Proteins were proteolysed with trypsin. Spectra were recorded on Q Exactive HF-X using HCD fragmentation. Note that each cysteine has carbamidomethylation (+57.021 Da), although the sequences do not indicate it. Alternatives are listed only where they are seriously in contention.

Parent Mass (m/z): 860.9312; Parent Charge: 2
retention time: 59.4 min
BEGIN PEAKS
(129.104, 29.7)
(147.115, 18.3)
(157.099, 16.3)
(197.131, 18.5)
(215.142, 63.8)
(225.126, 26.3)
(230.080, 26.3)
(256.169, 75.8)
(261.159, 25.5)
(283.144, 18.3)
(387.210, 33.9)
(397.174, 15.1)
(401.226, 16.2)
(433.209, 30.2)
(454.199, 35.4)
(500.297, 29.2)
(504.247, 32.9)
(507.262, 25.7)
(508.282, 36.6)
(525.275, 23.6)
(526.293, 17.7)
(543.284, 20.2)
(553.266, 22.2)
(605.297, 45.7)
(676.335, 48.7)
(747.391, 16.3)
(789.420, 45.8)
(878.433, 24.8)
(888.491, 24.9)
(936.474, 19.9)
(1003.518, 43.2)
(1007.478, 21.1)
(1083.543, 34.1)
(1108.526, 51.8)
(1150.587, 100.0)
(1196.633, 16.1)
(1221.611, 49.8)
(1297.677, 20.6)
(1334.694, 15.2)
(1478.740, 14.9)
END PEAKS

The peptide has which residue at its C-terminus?
Lysine, symbol K.

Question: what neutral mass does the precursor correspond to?
Applying (m/z − 1.00728) × 2 yields 1719.848 Da.

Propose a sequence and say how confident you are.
{"ELGDGVFDVLATAGDNK": 0.99}

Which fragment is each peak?
y1 +K at 147.115 | y2 +N at 261.159 | y4 +GD at 433.209 | y5 +A at 504.247 | y6 +T at 605.297 | y7 +A at 676.335 | y8 +L at 789.420 | y9 +V at 888.491 | y10 +D at 1003.518 | y11 +F at 1150.587 | y15 at 1478.740 | y1-H2O at 129.104 | b2-H2O at 225.126 | b4-H2O at 397.174 | b5-H2O at 454.199 | b6-H2O at 553.266 | a2 at 215.142 | GV internal at 157.099 | DN internal at 230.080

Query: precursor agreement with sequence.
The mass error is +9.5 ppm, as the calculated m/z is 860.9230.